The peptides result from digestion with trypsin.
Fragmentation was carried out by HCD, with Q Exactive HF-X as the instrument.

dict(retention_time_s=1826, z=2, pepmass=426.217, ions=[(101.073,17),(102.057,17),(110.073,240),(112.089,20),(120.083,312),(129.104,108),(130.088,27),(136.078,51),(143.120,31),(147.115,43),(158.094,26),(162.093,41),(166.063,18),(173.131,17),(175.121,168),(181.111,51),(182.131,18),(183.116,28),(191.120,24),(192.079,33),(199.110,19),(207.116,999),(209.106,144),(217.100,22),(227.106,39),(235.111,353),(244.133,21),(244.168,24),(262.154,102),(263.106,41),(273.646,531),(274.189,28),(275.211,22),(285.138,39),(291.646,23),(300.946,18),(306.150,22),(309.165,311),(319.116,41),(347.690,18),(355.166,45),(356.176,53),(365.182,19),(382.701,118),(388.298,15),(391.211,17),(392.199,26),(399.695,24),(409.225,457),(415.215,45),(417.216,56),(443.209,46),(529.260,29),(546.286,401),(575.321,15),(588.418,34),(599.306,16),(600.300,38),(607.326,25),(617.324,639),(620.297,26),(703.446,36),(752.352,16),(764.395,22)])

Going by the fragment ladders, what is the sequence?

The precursor at m/z 426.217, charge 2+, has a neutral mass of 850.419 Da.

Reading from the C-terminal end, the y series starts at water plus a proton (19.018):
y1 175.121: +156.103 = R
y2 262.154: +87.033 = S
y3 409.225: +147.071 = F
y4 546.286: +137.061 = H
y5 617.324: +71.038 = A
y6 764.395: +147.071 = F
MH+ minus the last y ion: 87.03 = S

b series, reading in from the N-terminus, initial value a proton (1.007):
b2 235.111: +234.104 = a gap that could be A + Y, or F + S, or H + P
b3 306.150: +71.039 = A
b4 443.209: +137.059 = H
From the final b ion to the whole peptide (MH+ minus water): 390.21 = unidentified residues

Calculated mass 850.409 Da; matched peptide SFAHFSR.

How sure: 99%
Assigned peaks:
ion	m/z
immonium H	110.073
immonium R-NH3	112.089
immonium F	120.083
y1-NH3	158.094
y1	175.121
internal-AH-CO	181.111
a2	207.116
internal-AH	209.106
b2-H2O	217.100
b2	235.111
y2	262.154
y4 2+	273.646
internal-HF	285.138
b3	306.150
y5 2+	309.165
internal-FAH	356.176
y6 2+	382.701
y3-H2O	391.211
y3-NH3	392.199
y3	409.225
a4	415.215
prec-H2O 2+	417.216
b4	443.209
y4-NH3	529.260
y4	546.286
y5-NH3	600.300
y5	617.324
y6	764.395